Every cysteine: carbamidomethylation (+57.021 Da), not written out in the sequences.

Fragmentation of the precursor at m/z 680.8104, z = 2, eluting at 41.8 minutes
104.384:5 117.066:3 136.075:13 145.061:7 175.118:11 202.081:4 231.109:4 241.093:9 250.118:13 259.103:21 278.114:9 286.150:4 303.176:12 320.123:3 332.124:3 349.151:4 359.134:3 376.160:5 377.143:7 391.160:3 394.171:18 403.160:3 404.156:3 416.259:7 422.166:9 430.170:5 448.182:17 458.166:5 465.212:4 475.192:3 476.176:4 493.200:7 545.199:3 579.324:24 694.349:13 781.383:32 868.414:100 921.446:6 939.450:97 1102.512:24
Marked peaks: 175.118 y1, 303.176 y2, 416.259 y3, 579.324 y4, 694.349 y5, 781.383 y6, 868.414 y7, 939.450 y8, 1102.512 y9, 145.061 b2, 259.103 b3, 422.166 b4, 493.200 b5, 286.150 y2-NH3, 921.446 y8-H2O, 241.093 b3-H2O, 404.156 b4-H2O, 475.192 b5-H2O, 476.176 b5-NH3, 117.066 a2, 231.109 a3, 394.171 a4, 202.081 internal SN, 250.118 internal NY-CO, 278.114 internal NY, 349.151 internal NYA, 136.075 imm. Y
Interpretation: GSNYASSDYIQR
Probability: 99%
Formula: C57H85N17O22
Monoisotopic mass: 1359.6055 Da
Matched intensity: 88%
Cleavages seen: 10 of 11
Protein match: Legume lectin domain-containing protein (Mp_3g21190, A0AAF6B358)
Protein positions: 155-166
Precursor neutral mass: 1359.606 Da

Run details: The sample under study is from Marchantia polymorpha. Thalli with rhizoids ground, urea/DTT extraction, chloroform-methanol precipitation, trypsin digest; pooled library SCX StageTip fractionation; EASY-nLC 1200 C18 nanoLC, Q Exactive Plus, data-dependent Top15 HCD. Sample conditions: run type: fraction series; material: thallus with rhizoids; pooled conditions: Tak-1, Tak-2, Mpfer-1, Mpmri-1; extract: strong cation exchange fractionation; fraction: SCX fraction 6. Proteolytic enzyme: trypsin. The measurements used Q Exactive Plus as the mass spectrometer and HCD for fragmentation.